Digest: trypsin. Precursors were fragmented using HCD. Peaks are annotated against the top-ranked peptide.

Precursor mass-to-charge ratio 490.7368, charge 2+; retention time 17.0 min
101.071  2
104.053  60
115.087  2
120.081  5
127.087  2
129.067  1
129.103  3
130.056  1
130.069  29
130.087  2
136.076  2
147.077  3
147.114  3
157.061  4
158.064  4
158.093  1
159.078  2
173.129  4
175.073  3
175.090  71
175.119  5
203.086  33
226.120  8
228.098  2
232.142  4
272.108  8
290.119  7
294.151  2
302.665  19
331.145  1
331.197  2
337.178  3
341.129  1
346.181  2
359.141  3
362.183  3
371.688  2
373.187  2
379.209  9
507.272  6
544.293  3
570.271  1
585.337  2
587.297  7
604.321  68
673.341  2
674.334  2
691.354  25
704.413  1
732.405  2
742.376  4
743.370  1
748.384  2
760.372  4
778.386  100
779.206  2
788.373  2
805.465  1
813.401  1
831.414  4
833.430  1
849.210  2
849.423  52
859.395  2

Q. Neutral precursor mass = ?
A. 979.459 Da, where the mass equals 2 times (m/z − 1.00728).

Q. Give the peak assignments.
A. {"175.119": "y(1) +R", "232.142": "y(2) +G", "379.209": "y(3) +F", "507.272": "y(4) +Q", "604.321": "y(5) +P", "302.665": "y(5)²⁺", "691.354": "y(6) +S", "346.181": "y(6)²⁺", "778.386": "y(7) +S", "849.423": "y(8) +A", "203.086": "b(2) +MA", "290.119": "b(3) +S", "158.093": "y(1)-NH3", "362.183": "y(3)-NH3", "587.297": "y(5)-NH3", "294.151": "y(5)-NH3²⁺", "673.341": "y(6)-H2O", "674.334": "y(6)-NH3", "337.178": "y(6)-H2O²⁺", "760.372": "y(7)-H2O", "831.414": "y(8)-H2O", "272.108": "b(3)-H2O", "359.141": "b(4)-H2O", "175.090": "a(2)", "147.077": "internal-SS-CO", "157.061": "internal-SS-H2O", "159.078": "internal-AS", "175.073": "internal-SS", "226.120": "internal-PQ", "373.187": "internal-PQF", "101.071": "imm(Q)", "104.053": "imm(M)", "120.081": "imm(F)"}

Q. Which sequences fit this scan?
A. MASSPQFGR
P(correct): 0.99

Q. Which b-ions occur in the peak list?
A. b2 and b3.

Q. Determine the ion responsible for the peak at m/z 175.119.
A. The m/z 175.119 peak is y(1), meaning the last residue (R), charge 1+.

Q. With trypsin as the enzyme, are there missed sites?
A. No site was missed.